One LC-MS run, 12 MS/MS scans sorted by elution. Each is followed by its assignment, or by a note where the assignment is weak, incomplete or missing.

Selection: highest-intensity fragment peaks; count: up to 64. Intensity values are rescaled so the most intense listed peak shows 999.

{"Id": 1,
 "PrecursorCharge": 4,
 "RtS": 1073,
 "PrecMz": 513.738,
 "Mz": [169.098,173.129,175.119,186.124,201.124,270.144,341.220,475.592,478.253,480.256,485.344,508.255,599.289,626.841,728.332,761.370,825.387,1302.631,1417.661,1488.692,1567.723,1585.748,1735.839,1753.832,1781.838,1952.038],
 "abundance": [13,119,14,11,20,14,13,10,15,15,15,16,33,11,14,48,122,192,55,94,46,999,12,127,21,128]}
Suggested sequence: TVS(ph)VPADSRPHPESEHAR
Est. probability: 98%
Monoisotopic mass: 2050.9222 Da
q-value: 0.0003
Order not shown by the fragments: T1-V2, S3-V4, S8-H11, S14-A17
Interpreted peaks: internal PA (169.098), a2 (173.129), y1 (175.119), b2 (201.124), b3-H3PO4 (270.144), internal SRPH (478.253), y5 (599.289), y6 (728.332), y7 (825.387), y11 (1302.631), y12 (1417.661), y13 (1488.692), y14-H2O (1567.723), y14 (1585.748), y16-H3PO4 (1753.832)

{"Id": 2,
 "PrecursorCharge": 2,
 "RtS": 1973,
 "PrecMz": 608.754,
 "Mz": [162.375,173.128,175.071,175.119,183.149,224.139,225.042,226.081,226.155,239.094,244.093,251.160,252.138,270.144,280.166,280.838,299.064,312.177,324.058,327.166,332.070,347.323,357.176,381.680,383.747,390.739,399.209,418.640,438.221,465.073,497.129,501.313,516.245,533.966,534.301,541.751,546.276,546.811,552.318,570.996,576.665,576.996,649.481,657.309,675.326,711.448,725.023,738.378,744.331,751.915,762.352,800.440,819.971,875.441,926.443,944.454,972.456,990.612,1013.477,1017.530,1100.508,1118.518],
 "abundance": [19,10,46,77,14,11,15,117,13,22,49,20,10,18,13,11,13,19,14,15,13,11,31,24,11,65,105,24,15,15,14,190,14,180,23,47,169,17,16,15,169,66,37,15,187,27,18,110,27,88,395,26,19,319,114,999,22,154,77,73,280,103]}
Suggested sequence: SSS(ph)LSEFSHR
Est. probability: 98%
Monoisotopic mass: 1215.4921 Da
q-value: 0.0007
Order not shown by the fragments: none
Interpreted peaks: b2 (175.071), y1 (175.119), b3-H3PO4 (244.093), y2 (312.177), b3-H2O (324.058), b4-H3PO4 (357.176), y6^2 (381.680), y3 (399.209), y7^2 (438.221), y9-H3PO4^2 (516.245), y4 (546.276), y5-H2O (657.309), y5 (675.326), y6 (762.352), y7 (875.441), y8-H3PO4 (944.454)

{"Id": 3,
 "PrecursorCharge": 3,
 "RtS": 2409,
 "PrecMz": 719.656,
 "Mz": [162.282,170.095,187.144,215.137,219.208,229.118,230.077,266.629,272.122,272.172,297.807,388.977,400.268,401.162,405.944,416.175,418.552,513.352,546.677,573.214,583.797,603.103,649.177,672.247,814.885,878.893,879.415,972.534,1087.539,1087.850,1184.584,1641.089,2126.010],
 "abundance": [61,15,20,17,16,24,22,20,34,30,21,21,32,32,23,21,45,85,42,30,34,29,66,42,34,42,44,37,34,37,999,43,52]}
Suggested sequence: GDVEEDDNVPDSEQDIKPR
Est. probability: 90%
Monoisotopic mass: 2155.9505 Da
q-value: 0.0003
Order not shown by the fragments: G1-V3, E5-V9, D11-D15, P18-R19
Interpreted peaks: internal VE (229.118), internal DN (230.077), b3 (272.122), y2 (272.172), y3 (400.268), b4 (401.162), y4 (513.352), y10-H2O^2 (583.797), internal PDSEQD (672.247), y15^2 (878.893), y9 (1087.539), y10 (1184.584)

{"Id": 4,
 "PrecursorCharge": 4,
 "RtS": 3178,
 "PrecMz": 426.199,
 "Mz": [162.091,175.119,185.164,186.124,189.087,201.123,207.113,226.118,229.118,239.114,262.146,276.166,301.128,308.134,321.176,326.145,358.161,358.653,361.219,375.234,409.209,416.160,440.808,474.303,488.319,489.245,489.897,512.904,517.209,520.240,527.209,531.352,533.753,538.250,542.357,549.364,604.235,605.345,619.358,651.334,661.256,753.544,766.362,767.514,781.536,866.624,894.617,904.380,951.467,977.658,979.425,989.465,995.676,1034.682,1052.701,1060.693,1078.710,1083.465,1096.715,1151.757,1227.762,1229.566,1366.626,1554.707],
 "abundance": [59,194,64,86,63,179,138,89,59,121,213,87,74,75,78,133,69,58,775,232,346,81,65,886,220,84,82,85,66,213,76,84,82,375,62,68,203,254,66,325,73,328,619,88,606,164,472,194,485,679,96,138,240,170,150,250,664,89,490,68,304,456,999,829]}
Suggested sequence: FSTHYDGKDIEFDK
Est. probability: 50%
Alternatives: FSTHYDGKDLEFDK (confidence 50%)
Interpreted peaks under the best match: a2 (207.113), internal STH-H2O (308.134), internal STH (326.145), internal DIE (358.161), y3 (409.209), internal HYD (416.160), y12^3 (489.897), y4-H2O (520.240), y9^2 (533.753), y4 (538.250), y5 (651.334), y6 (766.362), y10 (1229.566), y11 (1366.626), y13 (1554.707)

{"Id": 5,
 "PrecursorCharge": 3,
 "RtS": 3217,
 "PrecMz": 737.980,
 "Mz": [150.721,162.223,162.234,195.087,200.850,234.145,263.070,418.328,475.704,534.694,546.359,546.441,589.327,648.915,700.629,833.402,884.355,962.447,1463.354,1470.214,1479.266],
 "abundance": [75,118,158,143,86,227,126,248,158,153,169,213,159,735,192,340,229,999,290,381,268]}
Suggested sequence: GHNTS(ph)IIDM(ox)GQEDENQLSK
Est. probability: 60%
Alternatives: GHNT(ph)SIIDM(ox)GQEDENQLSK (confidence 30%)
Interpreted peaks under the best match: b2 (195.087), y2 (234.145), y5 (589.327), y7 (833.402), b16-H3PO4^2 (884.355), y8 (962.447)

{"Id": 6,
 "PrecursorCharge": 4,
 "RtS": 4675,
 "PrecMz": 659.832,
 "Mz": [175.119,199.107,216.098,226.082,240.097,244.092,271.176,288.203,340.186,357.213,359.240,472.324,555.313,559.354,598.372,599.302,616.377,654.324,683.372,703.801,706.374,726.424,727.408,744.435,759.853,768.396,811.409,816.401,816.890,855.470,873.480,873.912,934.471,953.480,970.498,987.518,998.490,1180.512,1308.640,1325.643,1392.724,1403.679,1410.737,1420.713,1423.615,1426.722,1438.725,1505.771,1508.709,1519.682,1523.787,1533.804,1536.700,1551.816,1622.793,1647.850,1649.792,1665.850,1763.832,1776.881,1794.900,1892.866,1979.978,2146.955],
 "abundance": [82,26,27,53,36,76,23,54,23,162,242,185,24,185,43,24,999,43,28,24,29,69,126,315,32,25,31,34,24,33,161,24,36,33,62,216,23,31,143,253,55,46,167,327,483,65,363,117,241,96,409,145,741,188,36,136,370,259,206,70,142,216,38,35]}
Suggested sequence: KLDPTQS(ph)SSRENLLNEQGSIALR
Est. probability: 55%
Alternatives: KLDPTQSS(ph)SRENLLNEQGSIALR (confidence 25%); KLDPTQSSS(ph)RENLLNEQGSIALR (confidence 20%)
Interpreted peaks under the best match: y1 (175.119), internal PT (199.107), internal EN-CO (216.098), internal EN-H2O (226.082), internal EN (244.092), y2-NH3 (271.176), y2 (288.203), b3-NH3 (340.186), b3 (357.213), y3 (359.240), y4 (472.324), b5 (555.313), y5 (559.354), y6-H2O (598.372), y6 (616.377), b6 (683.372), b12-NH3^2 (703.801), y7-H2O (726.424), y7-NH3 (727.408), y7 (744.435), b13-H2O^2 (759.853), b14-H2O^2 (816.401), b14-NH3^2 (816.890), y8-H2O (855.470), y8 (873.480), b15-NH3^2 (873.912), y9-NH3 (970.498), y9 (987.518), b12-H3PO4 (1325.643), b12 (1423.615), b13-H3PO4 (1438.725), a13 (1508.709), b13-NH3 (1519.682), b13 (1536.700), b14-H3PO4 (1551.816), b14 (1649.792), b15-H3PO4 (1665.850), b15 (1763.832), b16-H3PO4 (1794.900), b16 (1892.866), b18-H3PO4 (1979.978), b19-H2O (2146.955)

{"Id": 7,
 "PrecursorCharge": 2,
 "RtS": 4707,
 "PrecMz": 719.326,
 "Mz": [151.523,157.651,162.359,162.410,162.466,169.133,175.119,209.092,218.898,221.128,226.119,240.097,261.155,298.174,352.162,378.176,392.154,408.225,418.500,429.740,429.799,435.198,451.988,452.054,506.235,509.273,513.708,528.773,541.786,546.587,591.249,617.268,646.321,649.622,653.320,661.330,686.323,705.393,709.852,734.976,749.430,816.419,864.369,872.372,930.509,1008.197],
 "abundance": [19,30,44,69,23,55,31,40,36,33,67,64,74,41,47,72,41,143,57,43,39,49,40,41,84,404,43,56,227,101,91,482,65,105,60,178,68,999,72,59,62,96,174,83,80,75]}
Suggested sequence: (pyro)-QQTS(ph)PQPVTFNK
Est. probability: 90%
Alternatives: (pyro)-QQT(ph)SPQPVTFNK (confidence 10%)
Monoisotopic mass: 1436.6337 Da
Order not shown by the fragments: Q1-Q2, T3-S4, P5-Q6, P7-V8, N11-K12
Interpreted peaks under the best match: b2 (240.097), y2 (261.155), y3 (408.225), y4 (509.273), y6 (705.393), y7-NH3 (816.419), y8 (930.509)

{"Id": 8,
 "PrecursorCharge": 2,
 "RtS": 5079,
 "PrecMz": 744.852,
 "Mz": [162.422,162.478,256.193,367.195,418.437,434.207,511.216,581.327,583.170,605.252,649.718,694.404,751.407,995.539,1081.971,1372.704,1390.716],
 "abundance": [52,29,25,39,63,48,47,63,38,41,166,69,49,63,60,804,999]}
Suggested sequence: (pyro)-QS(ph)SKDSVILTGYK
Est. probability: 45%
Alternatives: (pyro)-QSS(ph)KDSVILTGYK (confidence 40%); something else (confidence 15%)
Interpreted peaks under the best match: y3 (367.195), b5-H3PO4 (511.216), y5 (581.327), y6 (694.404), y9 (995.539)

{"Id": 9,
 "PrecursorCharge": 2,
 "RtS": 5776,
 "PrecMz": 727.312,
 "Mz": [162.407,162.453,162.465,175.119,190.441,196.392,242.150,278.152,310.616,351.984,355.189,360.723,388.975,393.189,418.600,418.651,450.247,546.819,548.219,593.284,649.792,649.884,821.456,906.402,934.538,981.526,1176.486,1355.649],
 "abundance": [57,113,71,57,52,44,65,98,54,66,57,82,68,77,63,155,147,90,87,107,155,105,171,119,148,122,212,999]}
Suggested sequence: (pyro)-QIRS(ph)PSEWEMK
Est. probability: 90%
Monoisotopic mass: 1452.6109 Da
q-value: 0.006
Order not shown by the fragments: Q1-S4, P5-E7, W8-E9, M10-K11
Interpreted peaks: y2 (278.152), b4-H3PO4 (450.247), b4 (548.219), y4 (593.284), y7 (906.402), b9 (1176.486)

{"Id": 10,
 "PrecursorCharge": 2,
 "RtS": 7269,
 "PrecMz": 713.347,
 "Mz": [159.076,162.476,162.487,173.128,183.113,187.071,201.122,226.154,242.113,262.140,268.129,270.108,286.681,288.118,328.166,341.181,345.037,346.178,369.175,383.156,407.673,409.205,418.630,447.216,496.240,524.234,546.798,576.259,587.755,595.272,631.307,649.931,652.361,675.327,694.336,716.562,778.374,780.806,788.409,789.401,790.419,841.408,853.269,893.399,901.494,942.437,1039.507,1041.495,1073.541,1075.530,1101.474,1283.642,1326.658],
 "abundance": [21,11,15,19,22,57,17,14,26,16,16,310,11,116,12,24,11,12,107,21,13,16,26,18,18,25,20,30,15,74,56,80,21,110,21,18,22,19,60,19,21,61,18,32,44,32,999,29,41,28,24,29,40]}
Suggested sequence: DATVPSFVAEFDK
Est. probability: 90%
Monoisotopic mass: 1424.6824 Da
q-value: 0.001
Order not shown by the fragments: D1-A2, P5-E10, D12-K13
Interpreted peaks: a2 (159.076), internal TV-CO (173.128), internal TV-H2O (183.113), b2 (187.071), internal TV (201.122), y2 (262.140), b3-H2O (270.108), b3 (288.118), b4-H2O (369.175), y3 (409.205), internal PSFVAE (631.307), y9 (1039.507)

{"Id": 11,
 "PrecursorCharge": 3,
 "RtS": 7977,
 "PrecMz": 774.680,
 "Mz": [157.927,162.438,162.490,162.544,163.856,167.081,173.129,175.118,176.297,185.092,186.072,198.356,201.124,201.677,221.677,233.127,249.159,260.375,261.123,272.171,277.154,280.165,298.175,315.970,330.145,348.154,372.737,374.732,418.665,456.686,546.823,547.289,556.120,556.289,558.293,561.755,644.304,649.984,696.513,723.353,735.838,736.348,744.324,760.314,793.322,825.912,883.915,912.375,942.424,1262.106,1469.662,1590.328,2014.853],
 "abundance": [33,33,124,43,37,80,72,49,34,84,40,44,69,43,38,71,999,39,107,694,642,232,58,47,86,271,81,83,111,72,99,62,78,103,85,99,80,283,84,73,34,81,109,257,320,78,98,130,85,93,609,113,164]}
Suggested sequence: YIYPSLPYSPITS(ph)PHSS(ph)PR
Est. probability: 45%
Alternatives: YIYPSLPYS(ph)PITSPHSS(ph)PR (confidence 25%); YIYPSLPY(ph)SPITSPHSS(ph)PR (confidence 5%); YIYPSLPYSPIT(ph)SPHSS(ph)PR (confidence 5%); something else (confidence 20%)
Interpreted peaks under the best match: internal PS-H2O (167.081), internal SL-CO (173.129), y1 (175.118), internal PS (185.092), internal SL (201.124), internal YP-CO (233.127), a2 (249.159), internal YP (261.123), y2 (272.171), b2 (277.154), internal PSL-H2O (280.165), internal PSL (298.175), internal YPS-H2O (330.145), internal YPS (348.154), internal PSLPY (558.293), y6 (760.314), y13^2 (793.322), b16^2 (942.424)

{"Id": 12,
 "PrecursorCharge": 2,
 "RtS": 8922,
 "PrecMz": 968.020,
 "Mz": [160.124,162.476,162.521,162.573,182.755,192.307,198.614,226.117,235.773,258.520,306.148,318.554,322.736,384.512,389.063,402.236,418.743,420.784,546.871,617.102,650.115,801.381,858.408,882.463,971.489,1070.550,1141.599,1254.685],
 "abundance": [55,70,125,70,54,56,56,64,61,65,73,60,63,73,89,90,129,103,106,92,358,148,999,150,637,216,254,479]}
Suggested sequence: YVAAYLLAVLGGNNNPSAK
Est. probability: 90%
Monoisotopic mass: 1934.0262 Da
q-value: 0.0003
Order not shown by the fragments: Y1-L6, A8-V9, G12-N15, P16-K19
Interpreted peaks: internal AAY (306.148), y4 (402.236), y8 (801.381), y9 (858.408), y10 (971.489), y12 (1141.599), y13 (1254.685)

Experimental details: Species of origin: Carassius carassius. Experimental condition: material: brain; extract: phosphopeptides (TiO2 enrichment). Protein digestion was performed with trypsin. Instrument: Q Exactive.